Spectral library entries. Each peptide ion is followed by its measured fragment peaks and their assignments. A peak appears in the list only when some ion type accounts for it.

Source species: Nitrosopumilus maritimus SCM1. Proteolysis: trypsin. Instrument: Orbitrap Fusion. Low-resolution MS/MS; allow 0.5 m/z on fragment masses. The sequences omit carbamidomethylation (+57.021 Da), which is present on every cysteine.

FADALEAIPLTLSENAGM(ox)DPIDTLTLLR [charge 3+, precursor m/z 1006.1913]
	1041.65,100% y9
	831.51,78% y7 or b8
	718.44,58% b7
	1360.74,44% y12
	716.52,43% y6
	1361.76,42% y12 13C
	1156.68,37% y10
	1093.57,29% y20^2 or b21^2
	288.19,23% y2
	502.44,23% y4
	719.44,23% b7 13C
	1044.90,21% y19^2
	1157.66,21% y10 13C
	647.36,20% b6
	175.11,20% y1
	401.33,19% y3
	405.22,19% b4
	334.16,18% b3
	500.33,17% b5-18
Reliability: very high, 99%

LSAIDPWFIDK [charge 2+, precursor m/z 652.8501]
	805.52,100% y6
	920.48,56% y7
	254.18,49% b3-18
	806.46,45% y6 13C
	921.47,30% y7 13C
	183.15,30% b2-18
	1191.66,26% y10
	1104.62,25% y9
	201.14,24% b2
	173.16,21% a2
	522.37,20% y4
	1105.60,18% y9 13C
	1033.61,18% y8
	272.13,17% b3
	1192.68,16% y10 13C
	1034.63,14% y8 13C
	517.38,13% y8^2
	357.30,12% a4 or y3-18
	262.16,10% y2
	375.28,9% y3
	403.28,8% y6^2
	159.08,7% immonium W
	708.42,7% y5
	147.12,5% y1
	129.15,4% y1-18
	523.37,4% y4 13C
	500.33,4% b5
Reliability: very high, 99%